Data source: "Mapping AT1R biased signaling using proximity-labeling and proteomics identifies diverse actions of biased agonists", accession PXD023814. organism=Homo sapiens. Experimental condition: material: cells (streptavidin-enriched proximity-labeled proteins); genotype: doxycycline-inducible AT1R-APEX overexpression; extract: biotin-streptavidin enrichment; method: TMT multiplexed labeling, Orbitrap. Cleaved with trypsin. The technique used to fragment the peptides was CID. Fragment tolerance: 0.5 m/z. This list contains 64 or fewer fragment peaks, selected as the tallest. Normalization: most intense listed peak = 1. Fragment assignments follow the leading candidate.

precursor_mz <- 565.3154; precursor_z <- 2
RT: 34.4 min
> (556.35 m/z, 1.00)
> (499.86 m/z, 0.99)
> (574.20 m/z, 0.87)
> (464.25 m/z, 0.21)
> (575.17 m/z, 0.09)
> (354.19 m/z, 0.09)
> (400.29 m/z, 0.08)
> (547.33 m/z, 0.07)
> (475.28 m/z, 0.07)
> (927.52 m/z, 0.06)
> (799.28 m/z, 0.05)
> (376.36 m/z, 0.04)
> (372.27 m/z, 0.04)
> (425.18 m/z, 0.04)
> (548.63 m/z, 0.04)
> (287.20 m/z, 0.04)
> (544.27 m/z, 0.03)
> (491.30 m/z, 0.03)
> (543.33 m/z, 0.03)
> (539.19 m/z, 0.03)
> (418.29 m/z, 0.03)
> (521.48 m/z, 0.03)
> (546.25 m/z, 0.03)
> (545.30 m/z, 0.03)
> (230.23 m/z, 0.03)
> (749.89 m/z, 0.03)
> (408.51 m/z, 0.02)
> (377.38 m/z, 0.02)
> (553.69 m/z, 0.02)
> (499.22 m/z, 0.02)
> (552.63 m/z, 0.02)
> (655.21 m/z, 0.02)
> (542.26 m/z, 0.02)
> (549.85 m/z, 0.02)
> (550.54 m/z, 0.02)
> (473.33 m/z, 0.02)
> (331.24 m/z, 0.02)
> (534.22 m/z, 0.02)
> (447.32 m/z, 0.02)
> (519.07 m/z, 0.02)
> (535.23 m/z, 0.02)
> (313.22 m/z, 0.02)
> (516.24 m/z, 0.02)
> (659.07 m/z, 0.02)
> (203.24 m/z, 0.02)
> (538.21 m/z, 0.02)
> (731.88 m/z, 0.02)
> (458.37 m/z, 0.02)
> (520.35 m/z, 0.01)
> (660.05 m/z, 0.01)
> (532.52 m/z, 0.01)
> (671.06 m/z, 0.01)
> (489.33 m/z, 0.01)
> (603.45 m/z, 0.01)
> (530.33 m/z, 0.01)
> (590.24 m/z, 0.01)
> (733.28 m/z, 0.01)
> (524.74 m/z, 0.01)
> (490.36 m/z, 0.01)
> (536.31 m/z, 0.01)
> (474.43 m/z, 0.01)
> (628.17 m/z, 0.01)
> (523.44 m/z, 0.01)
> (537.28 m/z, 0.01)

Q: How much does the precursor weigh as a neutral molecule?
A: Multiplying (m/z − 1.00728) by 2 gives a neutral mass of 1128.616 Da.

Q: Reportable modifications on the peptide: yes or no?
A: Yes, modified as follows: a TMT 6/10/11-plex tag on the N-terminus.

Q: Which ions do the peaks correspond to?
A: 475.28 b2, 574.20 b3, 927.52 b6, 546.25 a3, 575.17 b3 isotope

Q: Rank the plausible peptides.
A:
#1 [TMT6plex]-NMVPQQAL (98%)

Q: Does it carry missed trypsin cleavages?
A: No missed cleavages.

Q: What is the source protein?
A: Sodium/potassium-transporting ATPase subunit alpha-1 (ATP1A1, P05023), residues 163 to 170; the same sequence is also encoded elsewhere (other genes: 3).